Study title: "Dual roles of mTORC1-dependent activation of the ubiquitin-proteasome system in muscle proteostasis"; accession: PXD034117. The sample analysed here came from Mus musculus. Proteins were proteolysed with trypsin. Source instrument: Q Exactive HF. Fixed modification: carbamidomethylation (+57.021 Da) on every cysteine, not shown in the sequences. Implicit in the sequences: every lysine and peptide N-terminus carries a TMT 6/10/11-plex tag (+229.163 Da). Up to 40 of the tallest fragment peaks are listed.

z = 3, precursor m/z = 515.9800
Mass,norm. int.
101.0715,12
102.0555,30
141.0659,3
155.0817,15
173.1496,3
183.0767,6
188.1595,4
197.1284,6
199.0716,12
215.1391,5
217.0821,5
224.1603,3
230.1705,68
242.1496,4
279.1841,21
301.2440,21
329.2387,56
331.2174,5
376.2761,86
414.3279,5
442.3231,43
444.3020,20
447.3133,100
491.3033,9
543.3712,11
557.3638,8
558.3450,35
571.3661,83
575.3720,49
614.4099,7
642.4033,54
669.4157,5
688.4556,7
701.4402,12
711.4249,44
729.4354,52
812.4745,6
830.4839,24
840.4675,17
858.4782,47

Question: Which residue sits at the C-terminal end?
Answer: K, lysine.

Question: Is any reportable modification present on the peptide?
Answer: No, nothing to report.

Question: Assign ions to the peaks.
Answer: Imm-Q = 101.0715; Imm-E = 102.0555; internal SE-H2O = 199.0716; internal SE = 217.0821; y2++ = 224.1603; tag ion = 230.1705; internal IQ = 242.1496; a1 = 301.2440; b1 = 329.2387; y1 = 376.2761; a2 = 414.3279; b2 = 442.3231; y2 = 447.3133; a3 = 543.3712; y3-H2O = 557.3638; y3-NH3 = 558.3450; b3 = 571.3661; y3 = 575.3720; a4 = 614.4099; b4 = 642.4033; y4 = 688.4556; a5 = 701.4402; b5-H2O = 711.4249; b5 = 729.4354; a6 = 830.4839; b6-H2O = 840.4675; b6 = 858.4782

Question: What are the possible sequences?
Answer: VIEASEIQAK
How sure: 0.99
Close rivals: -